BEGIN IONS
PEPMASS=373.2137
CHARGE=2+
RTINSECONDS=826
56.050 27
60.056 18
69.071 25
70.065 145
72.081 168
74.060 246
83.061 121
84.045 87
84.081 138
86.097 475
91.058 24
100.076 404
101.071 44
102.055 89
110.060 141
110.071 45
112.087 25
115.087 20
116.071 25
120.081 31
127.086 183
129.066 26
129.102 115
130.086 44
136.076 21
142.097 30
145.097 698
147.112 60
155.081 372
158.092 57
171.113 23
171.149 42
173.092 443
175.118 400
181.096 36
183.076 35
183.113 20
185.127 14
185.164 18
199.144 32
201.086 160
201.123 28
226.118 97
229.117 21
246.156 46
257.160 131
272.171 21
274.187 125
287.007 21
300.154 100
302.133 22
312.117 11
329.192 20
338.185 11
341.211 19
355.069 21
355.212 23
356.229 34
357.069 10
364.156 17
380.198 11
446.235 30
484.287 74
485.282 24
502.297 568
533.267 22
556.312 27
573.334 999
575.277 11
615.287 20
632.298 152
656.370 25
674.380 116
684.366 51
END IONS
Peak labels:
72.081 imm(V)
74.060 imm(T)
84.045 imm(E-H2O)
102.055 imm(E)
112.087 imm(R-NH3)
145.097 a2
155.081 b2-H2O
158.092 y1-NH3
171.149 internal-VV-CO
173.092 b2
175.118 y1
183.076 internal-AE-H2O
199.144 internal-VV
201.086 internal-AE
201.123 internal-EV-CO
226.118 b3-H2O
229.117 internal-EV
257.160 y2-NH3
274.187 y2
302.133 internal-TAE
356.229 y3-NH3
484.287 y4-H2O
502.297 y4
556.312 y5-NH3
573.334 y5
656.370 y6-H2O
674.380 y6
Peptide call: ATAEVVR (98%)
Mods: none
Formula: C31H56N10O11
Precursor mass error: -0.2 ppm
Backbone bonds with an ion: 5 of 6
Stretches of unproven order: E4-V5
Probably co-isolated: IGEAEAR (2+, m/z 373.20): b2 171.113, y2 246.156, b3 300.154, y4 446.235, y5 575.277, y6 632.298

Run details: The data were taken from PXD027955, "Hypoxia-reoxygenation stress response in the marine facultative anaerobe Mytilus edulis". The sample comes from Mytilus edulis. The sample: material: digestive gland mitochondria; extract: phosphoprotein enrichment; treatment: hypoxia-reoxygenation (10 min anoxia, 15 min reoxygenation). The sample was digested using trypsin. The mass spectrometer used for acquisition was Q Exactive.